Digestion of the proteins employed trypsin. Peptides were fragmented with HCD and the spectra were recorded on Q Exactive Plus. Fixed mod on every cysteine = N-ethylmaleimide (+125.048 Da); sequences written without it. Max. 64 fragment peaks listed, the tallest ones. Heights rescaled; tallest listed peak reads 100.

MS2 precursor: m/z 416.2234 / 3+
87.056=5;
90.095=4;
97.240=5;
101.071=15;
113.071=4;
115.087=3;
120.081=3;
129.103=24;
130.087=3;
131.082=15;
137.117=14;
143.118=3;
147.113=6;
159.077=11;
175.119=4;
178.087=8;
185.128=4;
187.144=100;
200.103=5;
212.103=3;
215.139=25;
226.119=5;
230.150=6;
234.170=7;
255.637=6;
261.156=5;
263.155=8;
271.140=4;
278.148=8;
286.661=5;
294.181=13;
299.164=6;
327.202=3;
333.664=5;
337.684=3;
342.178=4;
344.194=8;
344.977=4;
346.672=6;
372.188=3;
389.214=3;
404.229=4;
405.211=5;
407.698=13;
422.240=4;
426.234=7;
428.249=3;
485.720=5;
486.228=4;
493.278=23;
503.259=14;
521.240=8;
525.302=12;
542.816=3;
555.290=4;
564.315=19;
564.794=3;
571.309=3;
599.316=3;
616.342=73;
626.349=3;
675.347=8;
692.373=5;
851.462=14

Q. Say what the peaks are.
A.
147.113	y1 +K
294.181	y2 +F
422.240	y3 +Q
493.278	y4 +A
564.315	y5 +A
692.373	y6 +Q
230.150	b2 +TK
344.194	b3 +N
555.290	b5 +PN
278.148	b5++
342.178	b6++ +Q
129.103	y1-H2O
130.087	y1-NH3
404.229	y3-H2O
405.211	y3-NH3
675.347	y6-NH3
564.794	y10-NH3++
333.664	b6-NH3++
271.140	int. QAA
87.056	imm(N)
101.071	imm(Q)
120.081	imm(F)

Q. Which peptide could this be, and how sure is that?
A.
#1 TKNPNQAAQFK (near certain, 99%)

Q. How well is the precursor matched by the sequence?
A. By calculation the m/z is 416.2228, which means an error of +1.4 ppm.